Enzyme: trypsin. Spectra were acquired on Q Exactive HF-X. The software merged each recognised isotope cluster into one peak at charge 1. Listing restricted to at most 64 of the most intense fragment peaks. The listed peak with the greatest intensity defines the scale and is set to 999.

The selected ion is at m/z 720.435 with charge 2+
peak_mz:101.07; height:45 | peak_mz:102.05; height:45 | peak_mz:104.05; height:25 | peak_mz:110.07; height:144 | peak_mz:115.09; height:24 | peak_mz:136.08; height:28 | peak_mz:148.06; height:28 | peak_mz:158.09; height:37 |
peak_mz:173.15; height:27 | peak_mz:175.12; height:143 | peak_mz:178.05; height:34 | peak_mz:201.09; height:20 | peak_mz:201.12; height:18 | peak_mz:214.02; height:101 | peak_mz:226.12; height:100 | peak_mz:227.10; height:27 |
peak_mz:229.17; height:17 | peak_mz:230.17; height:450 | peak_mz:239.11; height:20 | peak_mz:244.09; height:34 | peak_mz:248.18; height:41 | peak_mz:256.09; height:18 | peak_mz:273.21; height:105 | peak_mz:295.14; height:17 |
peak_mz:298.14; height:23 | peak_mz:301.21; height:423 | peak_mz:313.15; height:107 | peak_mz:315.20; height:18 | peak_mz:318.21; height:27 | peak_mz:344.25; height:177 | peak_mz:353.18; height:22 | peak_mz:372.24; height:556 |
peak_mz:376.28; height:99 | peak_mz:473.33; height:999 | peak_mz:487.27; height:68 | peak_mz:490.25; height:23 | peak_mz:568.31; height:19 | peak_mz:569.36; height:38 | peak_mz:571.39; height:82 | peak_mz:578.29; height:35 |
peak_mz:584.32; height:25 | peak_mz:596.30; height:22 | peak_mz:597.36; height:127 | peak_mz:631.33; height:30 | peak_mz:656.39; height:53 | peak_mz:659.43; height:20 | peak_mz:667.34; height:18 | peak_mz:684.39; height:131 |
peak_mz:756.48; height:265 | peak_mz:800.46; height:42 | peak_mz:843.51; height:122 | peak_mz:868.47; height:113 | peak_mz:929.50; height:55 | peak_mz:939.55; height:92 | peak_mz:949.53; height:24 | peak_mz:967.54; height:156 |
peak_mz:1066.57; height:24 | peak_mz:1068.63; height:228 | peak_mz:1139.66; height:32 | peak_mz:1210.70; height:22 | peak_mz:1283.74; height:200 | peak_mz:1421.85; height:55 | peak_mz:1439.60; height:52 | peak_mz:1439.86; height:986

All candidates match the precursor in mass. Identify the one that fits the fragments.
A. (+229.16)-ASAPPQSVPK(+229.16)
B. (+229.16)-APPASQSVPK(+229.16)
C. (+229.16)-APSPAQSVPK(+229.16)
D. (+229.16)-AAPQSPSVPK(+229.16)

D; (+229.16)-AAPQSPSVPK(+229.16). Ion matches (b and y): 7 for A, 7 for B, 7 for C and 13 for D.

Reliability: confident
Peaks accounted for: y1 (376.28), y2 (473.33), y4 (659.43), y5 (756.48), y6 (843.51), y8 (1068.63), y9 (1139.66), b1 (301.21), b2 (372.24), b4 (597.36), b5 (684.39), b7 (868.47), b8 (967.54), b8-H2O (949.53), a1 (273.21), a2 (344.25), a4 (569.36), a5 (656.39), a8 (939.55), precursor (1439.86), int(PQ) (226.12), int(PQS-H2O) (295.14), int(PQS) (313.15), int(PQSPSV) (596.30), Imm-Q (101.07), whole tag (230.17)